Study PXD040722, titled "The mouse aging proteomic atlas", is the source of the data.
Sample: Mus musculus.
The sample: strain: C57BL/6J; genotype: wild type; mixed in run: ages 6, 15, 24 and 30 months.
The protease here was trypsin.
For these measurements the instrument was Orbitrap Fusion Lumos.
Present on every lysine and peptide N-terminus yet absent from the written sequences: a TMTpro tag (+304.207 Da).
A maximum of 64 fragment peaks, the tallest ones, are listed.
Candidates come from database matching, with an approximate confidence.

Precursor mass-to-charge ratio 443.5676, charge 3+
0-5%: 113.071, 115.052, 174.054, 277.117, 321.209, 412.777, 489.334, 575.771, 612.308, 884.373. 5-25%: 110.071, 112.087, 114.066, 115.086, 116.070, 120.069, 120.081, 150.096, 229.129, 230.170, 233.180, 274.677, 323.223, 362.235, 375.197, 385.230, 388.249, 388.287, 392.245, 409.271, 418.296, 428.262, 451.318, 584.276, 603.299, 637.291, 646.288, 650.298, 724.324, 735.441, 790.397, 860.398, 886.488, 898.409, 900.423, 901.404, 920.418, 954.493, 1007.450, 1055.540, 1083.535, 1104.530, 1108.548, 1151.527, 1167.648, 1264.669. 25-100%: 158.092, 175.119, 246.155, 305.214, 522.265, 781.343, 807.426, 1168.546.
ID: SRGSDFEAR
Assignment confidence: 0.99
Mods: only the fixed ones
Monoisotopic mass: 1327.6805 Da
Precursor mass error: +0.3 ppm
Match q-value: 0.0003
From protein: Peroxisomal acyl-coenzyme A oxidase 3 (Acox3, Q9EPL9)
Location: 539-547
Residues the ladder does not order: none
Annotation:
| m/z | ion |
|---|---|
| 246.155 | y(2) |
| 175.119 | y(1) |
| 522.265 | y(4) |
| 807.426 | b(5) |
| 781.343 | y(7) |
| 305.214 | cleaved tag |
| 158.092 | y(1)-NH3 |
| 120.081 | Imm-F |
| 1083.535 | b(7) |
| 229.129 | y(2)-NH3 |
| 1055.540 | a(7) |
| 112.087 | Imm-R-NH3 |
| 954.493 | b(6) |
| 375.197 | y(3) |
| 637.291 | y(5) |
| 392.245 | b(1) |
| 920.418 | y(8)-NH3 |
| 274.677 | b(2)++ |
| 790.397 | b(5)-NH3 |
| 724.324 | y(6) |
| 277.117 | internal FE |